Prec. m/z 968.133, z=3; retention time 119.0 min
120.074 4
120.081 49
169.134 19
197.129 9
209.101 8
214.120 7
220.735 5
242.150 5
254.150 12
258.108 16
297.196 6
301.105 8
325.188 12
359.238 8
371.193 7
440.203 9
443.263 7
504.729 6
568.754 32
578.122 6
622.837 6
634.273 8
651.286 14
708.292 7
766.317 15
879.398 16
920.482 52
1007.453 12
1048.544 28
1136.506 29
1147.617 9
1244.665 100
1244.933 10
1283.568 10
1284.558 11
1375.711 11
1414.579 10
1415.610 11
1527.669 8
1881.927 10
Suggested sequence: HADNNVDLQEFMIMPVGAPSFTEALR, probability 0.99
Modified residues: none | Molecular formula: C127H196N34O40S2 | Monoisotopic mass: 2901.3789 Da | Matched intensity: 82% | Backbone bonds with an ion: 13 of 25 | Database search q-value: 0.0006 | Neutral mass: 2901.377 Da | Residues whose order the peaks leave open: H1-A2, D3-V6, M12-I13, G17-A18, P19-E23, A24-R26
Peak annotations: {"y12+": 1244.665, "y8+": 920.482, "imm(F)": 120.081, "b10++": 568.754, "b10+": 1136.506, "y10+": 1048.544, "int PV-CO": 169.134, "int QE": 258.108, "b8+": 879.398, "b7+": 766.317, "b6+": 651.286, "b9+": 1007.453, "int PVGA": 325.188, "int PVG": 254.150, "y13+": 1375.711, "b11+": 1283.568, "y11+": 1147.617, "b8++": 440.203, "int PV": 197.129, "b2+": 209.101, "y3+": 359.238, "b13+": 1527.669, "int NV": 214.120, "int LQE": 371.193, "y12++": 622.837, "int LQ": 242.150}

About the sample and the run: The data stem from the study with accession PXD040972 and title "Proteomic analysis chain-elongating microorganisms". The proteins had been digested by trypsin. The mass spectrometer used was Q Exactive, with HCD as the fragmentation method.